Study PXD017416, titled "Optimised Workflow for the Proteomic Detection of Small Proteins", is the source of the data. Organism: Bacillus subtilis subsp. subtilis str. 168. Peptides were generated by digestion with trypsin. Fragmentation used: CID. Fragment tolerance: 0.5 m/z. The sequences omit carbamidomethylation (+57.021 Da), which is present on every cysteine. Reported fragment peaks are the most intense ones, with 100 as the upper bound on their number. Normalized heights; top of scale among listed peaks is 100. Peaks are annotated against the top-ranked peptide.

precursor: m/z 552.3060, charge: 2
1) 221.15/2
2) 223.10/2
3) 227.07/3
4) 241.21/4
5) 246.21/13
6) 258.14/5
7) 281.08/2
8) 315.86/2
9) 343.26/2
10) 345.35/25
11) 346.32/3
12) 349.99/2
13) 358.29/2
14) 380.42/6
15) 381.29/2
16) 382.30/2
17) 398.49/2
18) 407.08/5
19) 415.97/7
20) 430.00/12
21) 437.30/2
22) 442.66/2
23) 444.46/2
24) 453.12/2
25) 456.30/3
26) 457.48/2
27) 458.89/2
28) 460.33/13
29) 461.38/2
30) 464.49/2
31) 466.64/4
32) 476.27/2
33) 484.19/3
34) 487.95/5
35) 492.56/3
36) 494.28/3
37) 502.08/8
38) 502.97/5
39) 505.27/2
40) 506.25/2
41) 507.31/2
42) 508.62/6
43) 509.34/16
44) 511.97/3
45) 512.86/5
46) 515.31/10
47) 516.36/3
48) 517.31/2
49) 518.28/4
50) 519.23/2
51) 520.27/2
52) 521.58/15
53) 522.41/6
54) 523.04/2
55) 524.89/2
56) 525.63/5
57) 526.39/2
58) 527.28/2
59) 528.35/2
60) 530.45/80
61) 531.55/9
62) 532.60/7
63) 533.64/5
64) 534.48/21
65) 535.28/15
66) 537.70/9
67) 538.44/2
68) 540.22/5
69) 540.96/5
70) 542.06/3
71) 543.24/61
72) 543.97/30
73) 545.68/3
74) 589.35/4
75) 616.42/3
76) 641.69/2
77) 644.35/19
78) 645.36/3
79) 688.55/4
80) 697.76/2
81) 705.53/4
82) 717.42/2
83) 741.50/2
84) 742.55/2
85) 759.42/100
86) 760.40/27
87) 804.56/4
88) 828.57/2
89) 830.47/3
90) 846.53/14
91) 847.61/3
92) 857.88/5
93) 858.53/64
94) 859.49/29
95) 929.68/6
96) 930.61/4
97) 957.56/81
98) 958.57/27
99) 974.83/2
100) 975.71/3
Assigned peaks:
246.21,y2
460.33,y4
589.35,y5
846.53,y8
258.14,b2
515.31,b5
644.35,b6
858.53,b8
430.00,b8++
957.56,b9
241.21,b2-NH3
616.42,a6
345.35,y3 or b3
759.42,y7 or b7
543.24,p-H2O++
461.38,y4 13C
516.36,b5 13C
645.36,b6 13C
847.61,y8 13C
859.49,b8 13C
958.57,b9 13C
Potential peptides:
1. TRSAVEDVVK, probability 99%
Modified residues: none
Molecular formula: C46H82N14O17
Calculated monoisotopic mass: 1102.5982 Da
Precursor mass error: -0.7 ppm
Share of listed intensity explained: 53%
Backbone bonds with an ion: 5 of 9
Species: Bacillus subtilis
Observed mass: 1102.597 Da
Residues the ladder does not order: T1-R2, S3-V5, D7-V8